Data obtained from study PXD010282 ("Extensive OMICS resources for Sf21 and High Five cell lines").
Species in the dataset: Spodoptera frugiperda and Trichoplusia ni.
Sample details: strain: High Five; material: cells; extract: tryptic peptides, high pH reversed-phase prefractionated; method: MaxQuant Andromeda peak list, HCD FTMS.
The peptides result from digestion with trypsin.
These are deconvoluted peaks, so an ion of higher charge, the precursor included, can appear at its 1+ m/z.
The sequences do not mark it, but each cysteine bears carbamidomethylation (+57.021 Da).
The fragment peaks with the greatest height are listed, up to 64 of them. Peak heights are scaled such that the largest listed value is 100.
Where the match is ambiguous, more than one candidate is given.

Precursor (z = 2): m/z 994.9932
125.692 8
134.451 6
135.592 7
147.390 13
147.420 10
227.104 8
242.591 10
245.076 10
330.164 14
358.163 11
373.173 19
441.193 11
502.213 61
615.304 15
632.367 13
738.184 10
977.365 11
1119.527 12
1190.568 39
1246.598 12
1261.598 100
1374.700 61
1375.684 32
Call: [+43.0058]-TIDEILAADQEDESLRK
Probability correct: 0.40
Competing matches: something else, 0.60
Peak labels: 632.367 (y5), 1119.527 (y9), 1190.568 (y10), 1261.598 (y11), 1374.700 (y12), 373.173 (b3), 502.213 (b4), 615.304 (b5), 245.076 (int. DE), 330.164 (int. ESL), 358.163 (int. IDE)